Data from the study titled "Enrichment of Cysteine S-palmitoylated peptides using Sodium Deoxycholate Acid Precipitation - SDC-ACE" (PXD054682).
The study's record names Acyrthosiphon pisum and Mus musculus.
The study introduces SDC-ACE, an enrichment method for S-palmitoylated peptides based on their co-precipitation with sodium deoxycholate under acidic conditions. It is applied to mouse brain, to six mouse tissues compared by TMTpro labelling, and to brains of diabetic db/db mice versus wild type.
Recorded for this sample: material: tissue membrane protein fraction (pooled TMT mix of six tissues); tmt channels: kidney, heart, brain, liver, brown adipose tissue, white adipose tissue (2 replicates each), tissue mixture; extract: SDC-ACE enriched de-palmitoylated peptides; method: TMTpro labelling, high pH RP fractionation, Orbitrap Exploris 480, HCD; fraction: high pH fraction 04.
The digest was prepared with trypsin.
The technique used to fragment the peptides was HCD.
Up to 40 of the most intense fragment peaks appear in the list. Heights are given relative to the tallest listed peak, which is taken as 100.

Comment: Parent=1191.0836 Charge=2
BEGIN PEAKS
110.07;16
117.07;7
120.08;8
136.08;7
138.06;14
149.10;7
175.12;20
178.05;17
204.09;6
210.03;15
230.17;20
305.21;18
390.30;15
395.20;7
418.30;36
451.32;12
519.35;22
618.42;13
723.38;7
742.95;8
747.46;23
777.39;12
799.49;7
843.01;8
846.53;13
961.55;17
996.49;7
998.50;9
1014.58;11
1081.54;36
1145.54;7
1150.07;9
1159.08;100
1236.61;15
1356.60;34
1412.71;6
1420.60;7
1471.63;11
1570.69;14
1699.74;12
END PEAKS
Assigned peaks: y_1 +R at 175.12; y_3 +GY at 395.20; y_6 +NLT at 723.38; y_8 +FQ at 998.50; y_9 +M[Oxidation] at 1145.54; y_11 +C[Carbamidomethyl]D at 1420.60; b_1 +[TMTpro]-L at 418.30; b_2 +T at 519.35; b_3 +V at 618.42; b_4 +E at 747.46; b_5 +V at 846.53; b_6 +D at 961.55; b_8 +C[Carbamidomethyl]D at 1236.61; y_9-CH4SO at 1081.54; y_11-CH4SO at 1356.60; y_12-CH4SO at 1471.63; y_13-CH4SO at 1570.69; y_14-CH4SO at 1699.74; a_1 at 390.30; parent-CH4SO²⁺ at 1159.08; immonium F at 120.08; immonium Y at 136.08; intact tag at 305.21
Plausible peptides:
* [TMTpro]-LTVEVDC[Carbamidomethyl]DM[Oxidation]FQNLTGYR 90%
PTMs: a TMTpro tag on the N-terminus, carbamidomethylation on C7 and oxidation on M9
Calculated mass: 2380.1364 Da
Cleavages seen: 11 of 16
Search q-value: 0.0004
Protein's organism: Mus musculus
Observed mass: 2380.153 Da
Order not shown by the fragments: C7-D8, F10-Q11, N12-T14, G15-Y16